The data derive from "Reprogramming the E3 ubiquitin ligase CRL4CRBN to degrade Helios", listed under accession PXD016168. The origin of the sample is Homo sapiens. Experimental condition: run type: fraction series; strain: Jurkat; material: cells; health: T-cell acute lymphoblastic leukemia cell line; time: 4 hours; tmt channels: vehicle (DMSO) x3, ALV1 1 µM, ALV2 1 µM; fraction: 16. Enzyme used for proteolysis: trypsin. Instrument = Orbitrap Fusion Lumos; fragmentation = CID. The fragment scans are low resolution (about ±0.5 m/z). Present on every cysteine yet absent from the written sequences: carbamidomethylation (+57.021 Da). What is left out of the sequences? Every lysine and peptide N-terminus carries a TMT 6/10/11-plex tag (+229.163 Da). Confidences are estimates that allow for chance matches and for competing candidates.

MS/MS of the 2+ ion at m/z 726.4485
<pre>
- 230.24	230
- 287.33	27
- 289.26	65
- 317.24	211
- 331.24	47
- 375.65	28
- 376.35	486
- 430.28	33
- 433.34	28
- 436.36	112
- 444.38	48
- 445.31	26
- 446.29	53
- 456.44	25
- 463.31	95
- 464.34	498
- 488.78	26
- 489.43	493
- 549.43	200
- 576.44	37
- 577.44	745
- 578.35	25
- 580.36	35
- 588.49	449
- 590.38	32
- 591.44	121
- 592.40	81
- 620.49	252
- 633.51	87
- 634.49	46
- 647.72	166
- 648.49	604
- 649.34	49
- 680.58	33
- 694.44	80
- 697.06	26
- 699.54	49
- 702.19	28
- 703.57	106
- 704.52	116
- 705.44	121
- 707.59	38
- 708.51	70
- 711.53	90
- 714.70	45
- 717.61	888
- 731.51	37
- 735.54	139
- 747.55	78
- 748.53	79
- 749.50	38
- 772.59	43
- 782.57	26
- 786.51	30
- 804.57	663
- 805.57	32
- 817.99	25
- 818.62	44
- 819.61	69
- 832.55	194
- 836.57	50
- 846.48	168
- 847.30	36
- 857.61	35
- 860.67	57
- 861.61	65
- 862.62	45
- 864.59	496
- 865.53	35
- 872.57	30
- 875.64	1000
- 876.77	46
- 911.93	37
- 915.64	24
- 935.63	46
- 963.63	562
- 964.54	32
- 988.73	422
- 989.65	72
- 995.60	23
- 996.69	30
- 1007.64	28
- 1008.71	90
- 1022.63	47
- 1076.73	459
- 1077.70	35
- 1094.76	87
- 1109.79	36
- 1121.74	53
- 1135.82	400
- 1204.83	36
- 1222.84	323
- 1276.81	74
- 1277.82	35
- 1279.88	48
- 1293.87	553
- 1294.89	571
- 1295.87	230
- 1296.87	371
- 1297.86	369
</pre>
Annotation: 289.26 -> a(1)+, 317.24 -> b(1)+, 376.35 -> y(1)+, 436.36 -> a(2)+, 446.29 -> b(2)-H2O+, 464.34 -> b(2)+, 489.43 -> y(2)+, 549.43 -> a(3)+, 577.44 -> b(3)+, 578.35 -> b(3)+ isotope, 588.49 -> y(3)+, 620.49 -> a(4)+, 648.49 -> b(4)+, 649.34 -> b(4)+ isotope, 699.54 -> y(4)-H2O+, 735.54 -> b(5)+, 786.51 -> y(5)-H2O+, 804.57 -> y(5)+, 805.57 -> y(5)+ isotope, 836.57 -> a(6)+, 846.48 -> b(6)-H2O+, 847.30 -> b(6)-H2O+ isotope, 857.61 -> y(6)-H2O+, 864.59 -> b(6)+, 865.53 -> b(6)+ isotope, 875.64 -> y(6)+, 876.77 -> y(6)+ isotope, 935.63 -> a(7)+, 963.63 -> b(7)+, 964.54 -> b(7)+ isotope, 988.73 -> y(7)+, 989.65 -> y(7)+ isotope, 1076.73 -> b(8)+, 1077.70 -> b(8)+ isotope, 1135.82 -> y(8)+
Call: SFIASEVLK, 0.99
Modifications: only the fixed ones
Calculated monoisotopic mass: 1450.8801 Da
Precursor error: +1.6 ppm
Explained intensity: 57%
Species: Homo sapiens
Neutral mass: 1450.882 Da
Stretches of unproven order: none